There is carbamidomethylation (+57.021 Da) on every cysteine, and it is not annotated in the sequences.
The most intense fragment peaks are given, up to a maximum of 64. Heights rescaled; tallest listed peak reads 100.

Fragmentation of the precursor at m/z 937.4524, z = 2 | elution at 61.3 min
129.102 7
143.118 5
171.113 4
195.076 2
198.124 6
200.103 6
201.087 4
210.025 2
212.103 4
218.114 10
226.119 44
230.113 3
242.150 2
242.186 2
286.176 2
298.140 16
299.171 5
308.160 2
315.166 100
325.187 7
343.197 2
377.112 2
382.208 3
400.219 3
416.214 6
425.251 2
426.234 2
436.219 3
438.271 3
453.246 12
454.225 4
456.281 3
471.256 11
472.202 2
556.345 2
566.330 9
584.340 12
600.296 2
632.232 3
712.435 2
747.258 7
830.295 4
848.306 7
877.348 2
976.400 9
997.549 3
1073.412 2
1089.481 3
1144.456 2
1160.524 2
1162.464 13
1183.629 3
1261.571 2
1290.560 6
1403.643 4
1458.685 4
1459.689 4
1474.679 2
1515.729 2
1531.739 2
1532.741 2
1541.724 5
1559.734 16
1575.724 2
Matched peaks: 143.118 -> a2, 171.113 -> b2, 198.124 -> int. PQ-CO, 200.103 -> y2-H2O, 201.087 -> y2-NH3, 212.103 -> int. QT-H2O, 218.114 -> y2, 226.119 -> int. PQ, 230.113 -> int. QT, 242.150 -> int. LQ, 242.186 -> int. LK, 286.176 -> int. TAL, 298.140 -> y3-NH3, 299.171 -> b3, 315.166 -> y3, 325.187 -> int. LQT-H2O, 343.197 -> int. LQT, 377.112 -> int. CDT, 382.208 -> b4-H2O, 400.219 -> b4, 416.214 -> y4, 453.246 -> b5-H2O, 454.225 -> b5-NH3, 471.256 -> b5, 472.202 -> int. PGMW, 556.345 -> a6, 566.330 -> b6-H2O, 584.340 -> b6, 632.232 -> int. PGMWC, 712.435 -> b7, 747.258 -> int. PGMWCD, 877.348 -> y7, 997.549 -> b10, 1144.456 -> y10-H2O, 1162.464 -> y10, 1183.629 -> b11, 1290.560 -> y11, 1403.643 -> y12, 1458.685 -> b13, 1459.689 -> b13 isotope, 1474.679 -> y13, 1531.739 -> a14, 1532.741 -> a14 isotope, 1541.724 -> b14-H2O, 1559.734 -> b14, 1575.724 -> y14
Top candidate: GLQTALKPGMWCDTPQA
Est. probability: 0.99
PTMs: only the fixed ones | Elemental formula: C81H128N22O25S2 | Theoretical neutral mass: 1872.8862 Da | Explained intensity: 87% | Backbone bonds with an ion: 11 of 16 | Precursor neutral mass: 1872.890 Da

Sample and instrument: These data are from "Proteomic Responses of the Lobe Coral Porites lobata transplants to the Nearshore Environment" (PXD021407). Derived from Porites lobata. Coral host S9 fraction in 6 M urea, centrifuged to remove zooxanthellae; reduced, alkylated, trypsin-digested; nanoLC C18 (5-35% acetonitrile, 90 min) on Q Exactive, top-20 DDA, triplicate injections, QC every 5th injection. Sample conditions: material: coral fragment; extract: host S9 post-mitochondrial protein fraction, tryptic digest. Proteins were proteolysed with trypsin. Tandem mass spectra were obtained on Q Exactive by means of HCD fragmentation.